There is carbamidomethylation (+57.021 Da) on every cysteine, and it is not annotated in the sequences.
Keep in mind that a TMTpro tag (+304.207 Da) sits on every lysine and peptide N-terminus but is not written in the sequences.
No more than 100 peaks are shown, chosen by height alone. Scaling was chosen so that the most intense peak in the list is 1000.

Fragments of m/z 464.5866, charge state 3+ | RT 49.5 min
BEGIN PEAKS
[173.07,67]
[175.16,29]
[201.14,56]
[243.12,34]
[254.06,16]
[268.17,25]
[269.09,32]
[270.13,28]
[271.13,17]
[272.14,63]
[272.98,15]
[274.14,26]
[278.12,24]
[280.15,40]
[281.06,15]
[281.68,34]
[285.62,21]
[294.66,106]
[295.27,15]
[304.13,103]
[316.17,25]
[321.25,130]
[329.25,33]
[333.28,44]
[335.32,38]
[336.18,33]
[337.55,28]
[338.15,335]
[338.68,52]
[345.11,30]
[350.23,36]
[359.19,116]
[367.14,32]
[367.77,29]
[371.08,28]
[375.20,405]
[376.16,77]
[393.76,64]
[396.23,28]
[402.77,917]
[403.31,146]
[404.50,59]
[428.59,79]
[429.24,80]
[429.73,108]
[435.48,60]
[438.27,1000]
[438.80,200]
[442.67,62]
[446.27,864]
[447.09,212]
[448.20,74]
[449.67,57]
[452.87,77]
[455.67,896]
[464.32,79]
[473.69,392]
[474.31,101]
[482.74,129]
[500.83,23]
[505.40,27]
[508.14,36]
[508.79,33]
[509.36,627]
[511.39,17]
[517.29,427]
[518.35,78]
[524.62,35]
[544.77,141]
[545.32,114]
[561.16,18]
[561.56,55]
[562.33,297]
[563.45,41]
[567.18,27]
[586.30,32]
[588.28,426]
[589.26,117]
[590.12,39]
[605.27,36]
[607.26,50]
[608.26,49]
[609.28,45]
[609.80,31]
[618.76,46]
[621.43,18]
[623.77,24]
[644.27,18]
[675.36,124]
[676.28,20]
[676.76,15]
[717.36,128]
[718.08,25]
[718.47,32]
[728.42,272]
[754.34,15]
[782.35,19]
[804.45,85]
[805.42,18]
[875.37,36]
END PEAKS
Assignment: EQLEAAAAER (confidence 0.99)
Calculated monoisotopic mass: 1390.7377 Da | Explained intensity: 59% | Bond coverage: 8 of 9 | Organism: Streptomyces formicae | Precursor neutral mass: 1390.738 Da | Order taken from the database: E1-Q2
Interpreted peaks: y1 at 175.16, y2 at 304.13, y3 at 375.20, y4 at 446.27, y5 at 517.29, y6 at 588.28, y6++ at 294.66, y7 at 717.36, y7++ at 359.19, b2 at 562.33, b3 at 675.36, b4 at 804.45, b4++ at 402.77, b5++ at 438.27, b6++ at 473.69, b7++ at 509.36, b8++ at 544.77, b5-H2O++ or b5-NH3++ at 429.73, y3 M+1 at 376.16, y4 M+1 at 447.09, y5 M+1 at 518.35, b2 M+1 at 563.45, y6 M+1 at 589.26, b3 M+1 at 676.28, b4 M+1 at 805.42

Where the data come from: The sample under study is from Streptomyces formicae. Recorded for this sample: material: whole-cell biomass; medium: SFM agar; time: 5 days growth. Peptides were generated by digestion with trypsin. The spectra come from Orbitrap Eclipse, and fragmentation was by CID. The fragment scans are low resolution (about ±0.5 m/z).